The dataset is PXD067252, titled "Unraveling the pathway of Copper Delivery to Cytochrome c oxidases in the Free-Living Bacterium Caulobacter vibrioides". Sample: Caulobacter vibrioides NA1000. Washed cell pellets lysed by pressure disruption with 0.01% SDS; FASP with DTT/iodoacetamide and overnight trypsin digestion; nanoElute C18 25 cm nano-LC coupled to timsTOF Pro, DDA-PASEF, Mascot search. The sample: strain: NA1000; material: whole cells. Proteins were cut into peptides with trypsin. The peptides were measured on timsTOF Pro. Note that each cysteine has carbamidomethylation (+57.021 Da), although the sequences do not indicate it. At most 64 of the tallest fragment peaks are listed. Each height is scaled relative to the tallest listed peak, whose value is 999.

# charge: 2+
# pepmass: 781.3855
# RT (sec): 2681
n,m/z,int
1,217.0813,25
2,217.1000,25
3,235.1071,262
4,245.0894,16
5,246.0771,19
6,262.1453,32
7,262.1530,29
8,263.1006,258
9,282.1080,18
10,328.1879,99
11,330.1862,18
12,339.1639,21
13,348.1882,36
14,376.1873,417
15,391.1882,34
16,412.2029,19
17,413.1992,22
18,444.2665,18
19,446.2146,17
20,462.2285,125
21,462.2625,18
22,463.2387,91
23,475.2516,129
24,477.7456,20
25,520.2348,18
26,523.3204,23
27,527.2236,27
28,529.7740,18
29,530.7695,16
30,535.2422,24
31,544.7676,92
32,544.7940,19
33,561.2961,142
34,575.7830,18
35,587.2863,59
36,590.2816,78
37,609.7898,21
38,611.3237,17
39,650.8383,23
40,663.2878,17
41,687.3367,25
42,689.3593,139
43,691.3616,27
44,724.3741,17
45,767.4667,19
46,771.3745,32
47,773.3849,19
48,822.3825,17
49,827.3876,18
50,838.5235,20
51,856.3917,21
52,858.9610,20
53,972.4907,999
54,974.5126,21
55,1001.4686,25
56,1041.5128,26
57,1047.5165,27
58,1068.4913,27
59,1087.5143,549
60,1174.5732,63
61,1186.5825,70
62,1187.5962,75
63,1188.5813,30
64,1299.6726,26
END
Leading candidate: DFLVDPWQVAESR
Match confidence: high, 99%
Modifications: none
Error: -0.5 ppm
Explained intensity: 77%
Cleavages seen: 10 of 12
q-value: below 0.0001
Order not fixed by the main ion series: D1-F2, S12-R13
Assignments: int ES = 217.08 | a2 = 235.11 | b2-18 = 245.09 | y2 = 262.15 | b2 = 263.10 | int LVD = 328.19 | a3 = 348.19 | b3 = 376.19 | y3 = 391.19 | y4 = 462.23 | b4 = 475.25 | y8-18^2 = 477.75 | int DPWQ = 527.22 | y5 = 561.30 | b5 = 590.28 | b6 = 687.34 | y6 = 689.36 | y8 = 972.49 | b8 = 1001.47 | y9 = 1087.51 | y10 = 1186.58 | y10 M+1 = 1187.60 | y11 = 1299.67